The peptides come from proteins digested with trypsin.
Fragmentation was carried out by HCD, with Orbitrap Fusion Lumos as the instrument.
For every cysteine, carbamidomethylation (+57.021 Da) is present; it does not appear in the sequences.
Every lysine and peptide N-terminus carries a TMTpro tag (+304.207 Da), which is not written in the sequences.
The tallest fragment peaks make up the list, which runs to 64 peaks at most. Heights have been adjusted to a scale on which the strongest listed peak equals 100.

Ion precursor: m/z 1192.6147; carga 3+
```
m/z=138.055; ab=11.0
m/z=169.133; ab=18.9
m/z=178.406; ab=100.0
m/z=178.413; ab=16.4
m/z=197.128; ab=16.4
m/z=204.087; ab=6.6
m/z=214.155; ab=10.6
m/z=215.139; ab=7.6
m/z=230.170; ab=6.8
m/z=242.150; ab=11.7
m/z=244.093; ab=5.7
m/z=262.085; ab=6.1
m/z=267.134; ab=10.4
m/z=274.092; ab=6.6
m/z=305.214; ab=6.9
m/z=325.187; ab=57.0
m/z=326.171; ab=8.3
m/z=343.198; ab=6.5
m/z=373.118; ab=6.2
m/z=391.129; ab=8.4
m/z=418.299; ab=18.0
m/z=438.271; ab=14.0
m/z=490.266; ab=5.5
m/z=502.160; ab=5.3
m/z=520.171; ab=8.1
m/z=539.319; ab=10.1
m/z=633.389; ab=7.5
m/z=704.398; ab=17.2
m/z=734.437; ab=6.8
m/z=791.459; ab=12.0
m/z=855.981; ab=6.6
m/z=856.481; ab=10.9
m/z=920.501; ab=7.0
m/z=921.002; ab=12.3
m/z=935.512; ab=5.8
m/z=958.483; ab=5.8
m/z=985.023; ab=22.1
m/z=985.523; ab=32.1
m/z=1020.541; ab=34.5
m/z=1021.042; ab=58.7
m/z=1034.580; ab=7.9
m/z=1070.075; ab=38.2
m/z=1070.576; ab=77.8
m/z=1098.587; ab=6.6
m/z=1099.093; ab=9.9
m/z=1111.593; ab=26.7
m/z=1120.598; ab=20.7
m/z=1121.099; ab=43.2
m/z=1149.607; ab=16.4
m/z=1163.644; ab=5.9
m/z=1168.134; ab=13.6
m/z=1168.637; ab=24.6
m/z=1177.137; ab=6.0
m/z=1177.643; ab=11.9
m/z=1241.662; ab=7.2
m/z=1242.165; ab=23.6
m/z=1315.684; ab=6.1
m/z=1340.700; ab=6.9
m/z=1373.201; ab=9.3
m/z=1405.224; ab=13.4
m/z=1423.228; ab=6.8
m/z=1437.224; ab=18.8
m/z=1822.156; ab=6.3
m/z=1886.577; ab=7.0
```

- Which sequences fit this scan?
  LSQTSNVDKEEEAVTIEM(ox)NEPVQLTF, probability 0.99

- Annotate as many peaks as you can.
  - 267.134: y2
- 305.214: tag ion
- 325.187: internal PVQ
- 326.171: internal EPV
- 343.198: internal QLT
- 373.118: internal EM(ox)N-H2O
- 391.129: internal EM(ox)N
- 418.299: b1
- 438.271: internal PVQL
- 490.266: y4-H2O
- 520.171: internal EM(ox)NE
- 539.319: internal PVQLT
- 633.389: b3
- 704.398: y6
- 734.437: b4
- 791.459: b9^2+
- 855.981: b10^2+
- 856.481: b10^2+ M+1
- 920.501: b11^2+
- 921.002: b11^2+ M+1
- 935.512: b6
- 985.023: b12^2+
- 985.523: b12^2+ M+1
- 1020.541: b13^2+
- 1021.042: b13^2+ M+1
- 1034.580: b7
- 1070.075: b14^2+
- 1070.576: b14^2+ M+1
- 1111.593: b15-H2O^2+
- 1120.598: b15^2+
- 1121.099: b15^2+ M+1
- 1149.607: b8
- 1168.134: b16-H2O^2+
- 1168.637: b16-NH3^2+
- 1177.137: b16^2+
- 1177.643: b16^2+ M+1
- 1241.662: b17^2+

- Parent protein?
  Proliferating cell nuclear antigen (PCNA, P12004), residues 182 to 207.

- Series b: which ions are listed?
  b1, b3, b4, b6, b7, b8, b9, b10, b11, b12, b13, b14, b15, b16 and b17.

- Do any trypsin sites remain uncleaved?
  Count: 1. Location: after K9.